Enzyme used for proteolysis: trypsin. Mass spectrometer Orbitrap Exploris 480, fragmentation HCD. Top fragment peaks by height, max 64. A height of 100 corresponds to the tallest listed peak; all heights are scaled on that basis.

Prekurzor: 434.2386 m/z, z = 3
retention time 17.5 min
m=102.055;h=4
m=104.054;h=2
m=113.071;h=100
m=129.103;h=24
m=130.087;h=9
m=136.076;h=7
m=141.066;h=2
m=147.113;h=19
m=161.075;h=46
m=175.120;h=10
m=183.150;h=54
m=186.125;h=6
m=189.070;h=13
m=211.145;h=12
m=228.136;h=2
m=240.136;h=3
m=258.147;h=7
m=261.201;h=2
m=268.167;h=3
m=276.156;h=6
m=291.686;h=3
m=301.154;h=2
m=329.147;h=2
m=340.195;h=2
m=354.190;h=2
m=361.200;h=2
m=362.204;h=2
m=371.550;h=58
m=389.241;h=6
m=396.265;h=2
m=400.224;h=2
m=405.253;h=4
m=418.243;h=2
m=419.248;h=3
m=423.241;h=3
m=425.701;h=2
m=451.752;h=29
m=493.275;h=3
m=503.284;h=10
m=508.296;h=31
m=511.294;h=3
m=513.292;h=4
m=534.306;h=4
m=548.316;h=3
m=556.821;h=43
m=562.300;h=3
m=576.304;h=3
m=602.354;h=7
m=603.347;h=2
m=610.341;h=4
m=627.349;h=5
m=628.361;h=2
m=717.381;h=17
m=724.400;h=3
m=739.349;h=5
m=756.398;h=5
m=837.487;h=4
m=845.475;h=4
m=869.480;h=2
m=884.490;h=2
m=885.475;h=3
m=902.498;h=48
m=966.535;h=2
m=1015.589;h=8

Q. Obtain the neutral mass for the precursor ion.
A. Neutral mass = 3 × (m/z − 1.00728) = 1299.694 Da.

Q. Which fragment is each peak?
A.
y1	147.113
y2	276.156
y3	389.241
y4	503.284
y5	602.354
y6	717.381
y7	845.475
y7++	423.241
y8	902.498
y8++	451.752
y9	1015.589
y9++	508.296
y10++	556.821
y10+++	371.550
b2	189.070
y1-H2O	129.103
y1-NH3	130.087
y2-H2O	258.147
y8-H2O	884.490
y8-NH3	885.475
a2	161.075
internal-PI-CO	183.150
internal-GK	186.125
internal-PI	211.145
internal-NL	228.136
internal-PIG	268.167
internal-GKD	301.154
internal-DVN	329.147
internal-PIGK	396.265
E immonium	102.055
M immonium	104.054

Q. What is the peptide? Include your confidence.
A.
1. GMPIGKDVNLEK - 99%